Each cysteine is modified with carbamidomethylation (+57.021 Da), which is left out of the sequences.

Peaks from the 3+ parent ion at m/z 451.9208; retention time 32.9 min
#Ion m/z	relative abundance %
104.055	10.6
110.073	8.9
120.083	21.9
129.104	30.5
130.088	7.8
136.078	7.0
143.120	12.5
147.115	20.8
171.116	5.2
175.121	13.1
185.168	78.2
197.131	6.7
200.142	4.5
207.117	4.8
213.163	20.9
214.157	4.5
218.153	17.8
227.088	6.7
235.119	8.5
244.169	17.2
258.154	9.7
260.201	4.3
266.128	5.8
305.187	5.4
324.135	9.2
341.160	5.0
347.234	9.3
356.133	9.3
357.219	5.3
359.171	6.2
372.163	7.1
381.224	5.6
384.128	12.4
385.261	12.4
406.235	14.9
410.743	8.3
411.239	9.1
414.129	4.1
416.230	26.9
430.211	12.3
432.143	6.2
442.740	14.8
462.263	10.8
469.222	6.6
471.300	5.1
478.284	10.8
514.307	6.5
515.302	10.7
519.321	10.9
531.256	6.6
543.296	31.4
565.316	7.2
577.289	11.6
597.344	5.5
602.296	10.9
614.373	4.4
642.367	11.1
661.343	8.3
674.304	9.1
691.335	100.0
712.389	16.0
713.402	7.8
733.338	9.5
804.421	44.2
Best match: SRN(+0.98)AIVFSPHPK
Assignment confidence: confident, 98%
Modified residues: deamidation on N3 | Calculated monoisotopic mass: 1352.7201 Da | Intensity explained: 28% | Protein: Acetaldehyde dehydrogenase (BTBSAS_20015, A0A1D2LUF8) | Protein positions: 132-143 | Taxon: Brochothrix thermosphacta | Observed mass: 1352.741 Da
Peak annotations: 147.115 -> y1 | 244.169 -> y2 | 478.284 -> y4 | 565.316 -> y5 | 712.389 -> y6 | 406.235 -> y7++ | 359.171 -> b3 | 430.211 -> b4 | 543.296 -> b5 | 642.367 -> b6 | 129.104 -> y1-H2O | 130.088 -> y1-NH3 | 341.160 -> b3-H2O | 515.302 -> a5 | 614.373 -> a6 | 110.073 -> immonium H | 120.083 -> immonium F

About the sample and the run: Experimental condition: material: bacterial cells; medium: meat simulation medium; time: exponential growth phase. Enzyme used for proteolysis: trypsin. Run on Q Exactive HF-X, fragmented with HCD.